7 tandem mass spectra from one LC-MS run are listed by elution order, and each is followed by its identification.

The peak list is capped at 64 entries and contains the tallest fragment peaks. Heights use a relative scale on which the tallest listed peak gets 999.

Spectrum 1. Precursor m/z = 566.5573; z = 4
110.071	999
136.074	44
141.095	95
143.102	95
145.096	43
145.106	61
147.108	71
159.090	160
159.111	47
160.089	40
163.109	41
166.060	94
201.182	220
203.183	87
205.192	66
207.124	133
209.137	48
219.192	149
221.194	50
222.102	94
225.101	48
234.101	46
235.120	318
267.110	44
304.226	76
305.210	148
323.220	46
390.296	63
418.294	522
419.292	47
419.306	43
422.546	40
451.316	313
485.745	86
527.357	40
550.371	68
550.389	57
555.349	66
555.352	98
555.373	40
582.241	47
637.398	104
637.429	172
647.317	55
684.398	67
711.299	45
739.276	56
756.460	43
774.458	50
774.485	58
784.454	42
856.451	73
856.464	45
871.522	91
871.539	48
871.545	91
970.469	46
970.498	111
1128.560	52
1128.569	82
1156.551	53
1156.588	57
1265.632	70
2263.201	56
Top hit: (itraq8)-LHEGDNWHVPHSVK(itraq8)
Reliability: almost certain
Lower-ranked matches: nothing close
Matched intensity: 59%
Interpreted peaks:
110.071	999 imm H
136.074	44 none
141.095	95 none
143.102	95 none
145.096	43 none
145.106	61 none
147.108	71 none
159.090	160 imm W
159.111	47 none
160.089	40 none
163.109	41 none
166.060	94 none
201.182	220 none
203.183	87 none
205.192	66 none
207.124	133 int. PH-CO
209.137	48 none
219.192	149 none
221.194	50 none
222.102	94 none
225.101	48 none
234.101	46 none
235.120	318 int. PH
267.110	44 int. HE
304.226	76 none
305.210	148 intact tag
323.220	46 none
390.296	63 a1
418.294	522 b1
419.292	47 none
419.306	43 none
422.546	40 none
451.316	313 y1
485.745	86 b6^2
527.357	40 a2
550.371	68 none
550.389	57 y2
555.349	66 none
555.352	98 b2
555.373	40 none
582.241	47 none
637.398	104 none
637.429	172 y3
647.317	55 b8^2
684.398	67 b3
711.299	45 none
739.276	56 none
756.460	43 y4-H2O
774.458	50 none
774.485	58 y4
784.454	42 none
856.451	73 b5
856.464	45 none
871.522	91 y5
871.539	48 none
871.545	91 none
970.469	46 none
970.498	111 b6
1128.560	52 none
1128.569	82 a7
1156.551	53 b7
1156.588	57 none
1265.632	70 none
2263.201	56 none

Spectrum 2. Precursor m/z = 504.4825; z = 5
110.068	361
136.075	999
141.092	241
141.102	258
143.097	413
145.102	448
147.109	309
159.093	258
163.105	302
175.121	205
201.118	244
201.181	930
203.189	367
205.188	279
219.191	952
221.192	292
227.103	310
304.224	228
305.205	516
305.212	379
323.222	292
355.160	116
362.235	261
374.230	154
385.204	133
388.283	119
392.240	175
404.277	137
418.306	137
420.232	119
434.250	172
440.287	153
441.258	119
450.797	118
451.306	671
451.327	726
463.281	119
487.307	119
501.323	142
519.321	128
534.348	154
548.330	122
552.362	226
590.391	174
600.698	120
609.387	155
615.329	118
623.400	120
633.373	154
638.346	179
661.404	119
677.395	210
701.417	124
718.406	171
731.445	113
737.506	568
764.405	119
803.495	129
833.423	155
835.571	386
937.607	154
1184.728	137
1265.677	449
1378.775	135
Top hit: (itraq8)-K(itraq8)YYSDLAGPEYATK(itraq8)
Reliability: almost certain
Lower-ranked matches: nothing close
Matched intensity: 24%
Interpreted peaks:
110.068	361 none
136.075	999 imm Y
141.092	241 none
141.102	258 none
143.097	413 none
145.102	448 none
147.109	309 none
159.093	258 none
163.105	302 none
175.121	205 none
201.118	244 none
201.181	930 none
203.189	367 none
205.188	279 none
219.191	952 none
221.192	292 none
227.103	310 none
304.224	228 none
305.205	516 none
305.212	379 intact tag
323.222	292 none
355.160	116 int. AGPE
362.235	261 none
374.230	154 none
385.204	133 none
388.283	119 none
392.240	175 none
404.277	137 none
418.306	137 none
420.232	119 none
434.250	172 none
440.287	153 none
441.258	119 none
450.797	118 b2^2
451.306	671 none
451.327	726 y1
463.281	119 none
487.307	119 none
501.323	142 none
519.321	128 none
534.348	154 y2-H2O
548.330	122 none
552.362	226 y2
590.391	174 none
600.698	120 none
609.387	155 none
615.329	118 none
623.400	120 y3
633.373	154 none
638.346	179 none
661.404	119 none
677.395	210 none
701.417	124 none
718.406	171 none
731.445	113 none
737.506	568 b1
764.405	119 none
803.495	129 none
833.423	155 none
835.571	386 none
937.607	154 none
1184.728	137 none
1265.677	449 b5
1378.775	135 b6

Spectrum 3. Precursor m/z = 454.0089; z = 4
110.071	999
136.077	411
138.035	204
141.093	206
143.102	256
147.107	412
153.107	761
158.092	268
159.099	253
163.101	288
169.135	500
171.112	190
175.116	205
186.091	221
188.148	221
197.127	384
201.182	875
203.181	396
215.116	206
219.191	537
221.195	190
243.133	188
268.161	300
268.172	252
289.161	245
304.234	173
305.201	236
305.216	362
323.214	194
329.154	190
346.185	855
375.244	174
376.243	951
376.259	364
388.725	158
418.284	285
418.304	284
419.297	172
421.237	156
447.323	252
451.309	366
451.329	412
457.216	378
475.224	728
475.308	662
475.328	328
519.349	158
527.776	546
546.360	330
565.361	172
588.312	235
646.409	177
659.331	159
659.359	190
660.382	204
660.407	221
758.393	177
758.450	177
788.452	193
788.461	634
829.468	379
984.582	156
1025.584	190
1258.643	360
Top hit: (itraq8)-AVANQPVAVAIEGGGR
Reliability: almost certain
Lower-ranked matches: nothing close
Matched intensity: 33%
Interpreted peaks:
110.071	999 none
136.077	411 none
138.035	204 none
141.093	206 none
143.102	256 none
147.107	412 none
153.107	761 none
158.092	268 y1-NH3
159.099	253 none
163.101	288 none
169.135	500 none
171.112	190 none
175.116	205 y1
186.091	221 none
188.148	221 none
197.127	384 none
201.182	875 none
203.181	396 none
215.116	206 y2-NH3
219.191	537 none
221.195	190 none
243.133	188 none
268.161	300 none
268.172	252 none
289.161	245 y3
304.234	173 none
305.201	236 none
305.216	362 intact tag
323.214	194 none
329.154	190 y4-NH3
346.185	855 y4
375.244	174 none
376.243	951 b1
376.259	364 none
388.725	158 none
418.284	285 none
418.304	284 none
419.297	172 none
421.237	156 none
447.323	252 a2
451.309	366 none
451.329	412 none
457.216	378 y5-H2O
475.224	728 y5
475.308	662 none
475.328	328 none
519.349	158 none
527.776	546 none
546.360	330 b3
565.361	172 none
588.312	235 y6
646.409	177 none
659.331	159 none
659.359	190 y7
660.382	204 none
660.407	221 b4
758.393	177 none
758.450	177 none
788.452	193 none
788.461	634 b5
829.468	379 y9
984.582	156 b7
1025.584	190 y11
1258.643	360 none

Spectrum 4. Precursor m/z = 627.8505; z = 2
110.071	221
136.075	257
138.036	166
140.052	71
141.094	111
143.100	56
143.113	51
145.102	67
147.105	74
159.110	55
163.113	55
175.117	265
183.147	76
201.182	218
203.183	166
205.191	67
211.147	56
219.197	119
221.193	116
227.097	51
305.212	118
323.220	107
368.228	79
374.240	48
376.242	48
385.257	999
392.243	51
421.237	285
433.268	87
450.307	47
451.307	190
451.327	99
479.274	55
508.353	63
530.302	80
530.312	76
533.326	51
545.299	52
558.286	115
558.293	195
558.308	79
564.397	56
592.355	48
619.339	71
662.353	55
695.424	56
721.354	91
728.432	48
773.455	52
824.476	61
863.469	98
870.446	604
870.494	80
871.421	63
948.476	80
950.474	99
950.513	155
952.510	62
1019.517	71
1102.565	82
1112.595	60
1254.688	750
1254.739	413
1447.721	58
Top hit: (itraq8)-SSLYDPLR
Reliability: highly likely
Lower-ranked matches: nothing close
Matched intensity: 40%
Interpreted peaks:
110.071	221 none
136.075	257 imm Y
138.036	166 none
140.052	71 none
141.094	111 none
143.100	56 none
143.113	51 none
145.102	67 none
147.105	74 none
159.110	55 none
163.113	55 none
175.117	265 y1
183.147	76 none
201.182	218 none
203.183	166 none
205.191	67 none
211.147	56 none
219.197	119 none
221.193	116 none
227.097	51 none
305.212	118 intact tag
323.220	107 none
368.228	79 y3-NH3
374.240	48 none
376.242	48 none
385.257	999 y3
392.243	51 b1
421.237	285 none
433.268	87 none
450.307	47 none
451.307	190 none
451.327	99 none
479.274	55 b2
508.353	63 none
530.302	80 none
530.312	76 none
533.326	51 none
545.299	52 none
558.286	115 none
558.293	195 none
558.308	79 none
564.397	56 none
592.355	48 b3
619.339	71 prec-NH3^2
662.353	55 none
695.424	56 none
721.354	91 none
728.432	48 none
773.455	52 none
824.476	61 none
863.469	98 y7
870.446	604 b5
870.494	80 none
871.421	63 none
948.476	80 none
950.474	99 none
950.513	155 none
952.510	62 none
1019.517	71 none
1102.565	82 none
1112.595	60 none
1254.688	750 prec
1254.739	413 none
1447.721	58 none

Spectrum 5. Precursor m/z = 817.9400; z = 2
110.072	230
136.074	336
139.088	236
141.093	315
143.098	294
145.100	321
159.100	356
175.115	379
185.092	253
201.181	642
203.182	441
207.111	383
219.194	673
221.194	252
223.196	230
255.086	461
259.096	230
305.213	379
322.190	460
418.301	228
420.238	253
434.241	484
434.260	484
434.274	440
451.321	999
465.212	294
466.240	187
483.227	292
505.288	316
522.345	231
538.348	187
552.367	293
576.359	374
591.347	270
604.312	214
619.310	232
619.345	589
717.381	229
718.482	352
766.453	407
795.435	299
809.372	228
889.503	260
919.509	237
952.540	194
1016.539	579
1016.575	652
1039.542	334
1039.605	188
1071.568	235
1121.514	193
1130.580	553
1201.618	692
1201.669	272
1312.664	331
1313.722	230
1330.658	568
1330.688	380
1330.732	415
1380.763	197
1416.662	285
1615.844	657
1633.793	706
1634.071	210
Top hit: (itraq8)-EANPGNALLEFR
Reliability: almost certain
Lower-ranked matches: nothing close
Matched intensity: 22%
Interpreted peaks:
110.072	230 none
136.074	336 none
139.088	236 none
141.093	315 none
143.098	294 none
145.100	321 none
159.100	356 none
175.115	379 none
185.092	253 none
201.181	642 none
203.182	441 none
207.111	383 none
219.194	673 none
221.194	252 none
223.196	230 none
255.086	461 none
259.096	230 none
305.213	379 intact tag
322.190	460 y2
418.301	228 none
420.238	253 none
434.241	484 none
434.260	484 b1
434.274	440 none
451.321	999 none
465.212	294 none
466.240	187 none
483.227	292 none
505.288	316 b2
522.345	231 none
538.348	187 none
552.367	293 none
576.359	374 none
591.347	270 a3
604.312	214 none
619.310	232 none
619.345	589 b3
717.381	229 none
718.482	352 none
766.453	407 none
795.435	299 none
809.372	228 none
889.503	260 none
919.509	237 y8
952.540	194 none
1016.539	579 y9
1016.575	652 none
1039.542	334 none
1039.605	188 none
1071.568	235 b8
1121.514	193 none
1130.580	553 y10
1201.618	692 y11
1201.669	272 none
1312.664	331 none
1313.722	230 b10
1330.658	568 none
1330.688	380 none
1330.732	415 none
1380.763	197 none
1416.662	285 none
1615.844	657 none
1633.793	706 none
1634.071	210 none

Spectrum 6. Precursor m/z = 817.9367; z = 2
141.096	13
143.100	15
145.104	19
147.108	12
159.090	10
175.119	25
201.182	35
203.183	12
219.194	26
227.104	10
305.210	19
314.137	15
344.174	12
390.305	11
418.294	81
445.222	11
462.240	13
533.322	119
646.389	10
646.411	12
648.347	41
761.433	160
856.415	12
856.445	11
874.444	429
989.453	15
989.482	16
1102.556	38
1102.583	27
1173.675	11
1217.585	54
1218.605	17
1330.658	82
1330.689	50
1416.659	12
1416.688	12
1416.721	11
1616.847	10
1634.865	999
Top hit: (itraq8)-LDIDPESVTWR
Reliability: almost certain
Lower-ranked matches: nothing close
Matched intensity: 83%
Interpreted peaks:
141.096	13 none
143.100	15 none
145.104	19 none
147.108	12 none
159.090	10 imm W
175.119	25 y1
201.182	35 none
203.183	12 none
219.194	26 none
227.104	10 int. PE
305.210	19 none
314.137	15 int. PES
344.174	12 y2-NH3
390.305	11 a1
418.294	81 b1
445.222	11 y3-NH3
462.240	13 y3
533.322	119 b2
646.389	10 none
646.411	12 b3
648.347	41 y5
761.433	160 b4
856.415	12 none
856.445	11 y7-H2O
874.444	429 y7
989.453	15 none
989.482	16 y8
1102.556	38 y9
1102.583	27 none
1173.675	11 none
1217.585	54 y10
1218.605	17 none
1330.658	82 none
1330.689	50 none
1416.659	12 none
1416.688	12 none
1416.721	11 none
1616.847	10 none
1634.865	999 prec

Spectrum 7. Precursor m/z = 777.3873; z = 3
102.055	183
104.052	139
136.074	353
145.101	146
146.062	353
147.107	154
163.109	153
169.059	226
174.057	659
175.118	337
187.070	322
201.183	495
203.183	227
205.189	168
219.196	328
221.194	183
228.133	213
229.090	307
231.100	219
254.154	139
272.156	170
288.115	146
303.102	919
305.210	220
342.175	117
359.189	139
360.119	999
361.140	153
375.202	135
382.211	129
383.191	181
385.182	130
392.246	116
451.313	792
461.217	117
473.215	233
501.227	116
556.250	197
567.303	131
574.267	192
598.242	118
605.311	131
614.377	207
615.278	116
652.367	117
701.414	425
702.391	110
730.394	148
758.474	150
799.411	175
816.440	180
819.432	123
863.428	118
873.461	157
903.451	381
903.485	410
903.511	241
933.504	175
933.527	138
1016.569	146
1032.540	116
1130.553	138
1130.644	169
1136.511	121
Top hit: (ac)-MEGITEGVNNINISDSYK(itraq8)
Reliability: almost certain
Lower-ranked matches: nothing close
Matched intensity: 49%
Interpreted peaks:
102.055	183 imm E
104.052	139 imm M
136.074	353 imm Y
145.101	146 none
146.062	353 a1
147.107	154 none
163.109	153 none
169.059	226 none
174.057	659 b1
175.118	337 none
187.070	322 int. EG
201.183	495 none
203.183	227 none
205.189	168 none
219.196	328 none
221.194	183 none
228.133	213 int. NI
229.090	307 none
231.100	219 none
254.154	139 none
272.156	170 none
288.115	146 none
303.102	919 b2
305.210	220 intact tag
342.175	117 int. NNI
359.189	139 none
360.119	999 b3
361.140	153 none
375.202	135 none
382.211	129 none
383.191	181 none
385.182	130 int. GVNN
392.246	116 none
451.313	792 y1
461.217	117 none
473.215	233 b4
501.227	116 none
556.250	197 b5-H2O
567.303	131 none
574.267	192 none
598.242	118 none
605.311	131 none
614.377	207 y2
615.278	116 none
652.367	117 none
701.414	425 y3
702.391	110 none
730.394	148 none
758.474	150 none
799.411	175 y4-NH3
816.440	180 y4
819.432	123 none
863.428	118 none
873.461	157 none
903.451	381 none
903.485	410 y5
903.511	241 none
933.504	175 none
933.527	138 none
1016.569	146 y6
1032.540	116 none
1130.553	138 none
1130.644	169 none
1136.511	121 none

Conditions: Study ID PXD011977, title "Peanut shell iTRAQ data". The sample was taken from Arachis hypogaea. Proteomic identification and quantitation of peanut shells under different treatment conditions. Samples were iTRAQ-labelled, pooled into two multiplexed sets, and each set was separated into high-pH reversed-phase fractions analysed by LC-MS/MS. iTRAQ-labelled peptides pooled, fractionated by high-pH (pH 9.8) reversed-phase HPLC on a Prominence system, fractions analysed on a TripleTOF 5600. Enzyme: trypsin. The peptides were measured on TripleTOF 5600.